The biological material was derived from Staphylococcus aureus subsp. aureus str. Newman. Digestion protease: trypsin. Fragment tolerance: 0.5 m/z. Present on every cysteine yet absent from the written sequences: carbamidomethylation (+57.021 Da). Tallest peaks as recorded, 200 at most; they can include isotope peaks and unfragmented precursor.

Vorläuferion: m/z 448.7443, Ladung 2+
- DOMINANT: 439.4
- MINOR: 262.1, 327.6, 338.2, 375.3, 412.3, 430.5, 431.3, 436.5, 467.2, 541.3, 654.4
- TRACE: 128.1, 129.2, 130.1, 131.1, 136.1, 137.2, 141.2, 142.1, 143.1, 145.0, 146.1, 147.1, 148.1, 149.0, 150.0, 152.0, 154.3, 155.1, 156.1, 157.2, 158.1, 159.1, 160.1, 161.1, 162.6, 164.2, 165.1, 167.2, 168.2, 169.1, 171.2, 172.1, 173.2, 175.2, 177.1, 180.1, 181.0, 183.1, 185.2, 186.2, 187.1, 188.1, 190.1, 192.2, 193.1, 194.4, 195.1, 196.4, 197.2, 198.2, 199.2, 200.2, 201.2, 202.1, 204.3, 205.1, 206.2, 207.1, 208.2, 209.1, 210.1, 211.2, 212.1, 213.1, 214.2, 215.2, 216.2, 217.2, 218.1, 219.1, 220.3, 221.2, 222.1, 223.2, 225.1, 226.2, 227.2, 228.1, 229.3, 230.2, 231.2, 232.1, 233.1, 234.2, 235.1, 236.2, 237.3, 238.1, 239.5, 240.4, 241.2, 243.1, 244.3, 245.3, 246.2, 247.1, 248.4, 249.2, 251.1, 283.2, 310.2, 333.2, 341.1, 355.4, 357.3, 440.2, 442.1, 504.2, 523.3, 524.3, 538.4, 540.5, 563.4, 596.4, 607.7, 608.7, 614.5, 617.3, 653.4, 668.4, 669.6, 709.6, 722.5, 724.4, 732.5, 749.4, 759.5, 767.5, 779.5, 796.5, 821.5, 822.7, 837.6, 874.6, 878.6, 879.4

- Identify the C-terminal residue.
  Lysine (K)

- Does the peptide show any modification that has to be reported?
  Yes. To be listed: a heavy SILAC label on K7.

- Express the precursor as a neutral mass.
  895.474 Da. Working: subtract the proton mass 1.00728 from the m/z, then multiply by 2.

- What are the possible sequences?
  EILEEQK[+8.0142] [99%]

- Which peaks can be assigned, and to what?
    243.1 b2
  327.6 y5++
  338.2 b3-H2O
  412.3 y3
  439.4 precursor-H2O++
  467.2 b4-H2O
  523.3 y4-H2O
  524.3 y4-NH3
  541.3 y4
  654.4 y5